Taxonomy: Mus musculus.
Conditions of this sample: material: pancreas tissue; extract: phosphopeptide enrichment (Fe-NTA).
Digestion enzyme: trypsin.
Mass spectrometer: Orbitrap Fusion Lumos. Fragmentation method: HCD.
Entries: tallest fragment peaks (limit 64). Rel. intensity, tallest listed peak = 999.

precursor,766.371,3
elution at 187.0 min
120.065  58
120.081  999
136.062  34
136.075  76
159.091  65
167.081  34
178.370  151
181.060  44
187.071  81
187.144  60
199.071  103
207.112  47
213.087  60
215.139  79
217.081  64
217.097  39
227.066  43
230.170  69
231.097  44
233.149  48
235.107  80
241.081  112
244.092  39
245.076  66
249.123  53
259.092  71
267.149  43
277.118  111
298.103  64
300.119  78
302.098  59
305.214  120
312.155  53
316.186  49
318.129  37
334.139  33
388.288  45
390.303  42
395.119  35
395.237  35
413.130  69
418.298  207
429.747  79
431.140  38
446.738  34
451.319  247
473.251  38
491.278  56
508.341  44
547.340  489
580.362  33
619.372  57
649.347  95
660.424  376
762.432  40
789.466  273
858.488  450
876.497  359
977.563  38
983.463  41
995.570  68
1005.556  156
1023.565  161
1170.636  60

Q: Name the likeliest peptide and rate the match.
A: (+304.21)-IEIESFFEGEDFSETLT
Match probability: 0.99

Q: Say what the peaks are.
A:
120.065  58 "y1"
120.081  999 "imm(F)"
136.062  34 "none"
136.075  76 "none"
159.091  65 "none"
167.081  34 "none"
178.370  151 "none"
181.060  44 "none"
187.071  81 "int. EG"
187.144  60 "none"
199.071  103 "int. ES-H2O"
207.112  47 "int. SF-CO"
213.087  60 "int. ET-H2O"
215.139  79 "y2-H2O"
217.081  64 "int. ES"
217.097  39 "int. SF-H2O"
227.066  43 "int. ED-H2O"
230.170  69 "none"
231.097  44 "int. ET"
233.149  48 "y2"
235.107  80 "int. SF"
241.081  112 "none"
244.092  39 "none"
245.076  66 "int. ED"
249.123  53 "int. FE-CO"
259.092  71 "none"
267.149  43 "none"
277.118  111 "int. FE"
298.103  64 "none"
300.119  78 "int. SET-H2O"
302.098  59 "int. GED"
305.214  120 "whole tag"
312.155  53 "none"
316.186  49 "y3-H2O"
318.129  37 "int. SET"
334.139  33 "int. FEG"
388.288  45 "none"
390.303  42 "a1"
395.119  35 "none"
395.237  35 "none"
413.130  69 "none"
418.298  207 "b1"
429.747  79 "none"
431.140  38 "int. EGED"
446.738  34 "none"
451.319  247 "none"
473.251  38 "none"
491.278  56 "none"
508.341  44 "none"
547.340  489 "b2"
580.362  33 "none"
619.372  57 "none"
649.347  95 "none"
660.424  376 "b3"
762.432  40 "none"
789.466  273 "b4"
858.488  450 "b5-H2O"
876.497  359 "b5"
977.563  38 "none"
983.463  41 "none"
995.570  68 "a6"
1005.556  156 "b6-H2O"
1023.565  161 "b6"
1170.636  60 "b7"

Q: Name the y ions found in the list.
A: y1 and y2.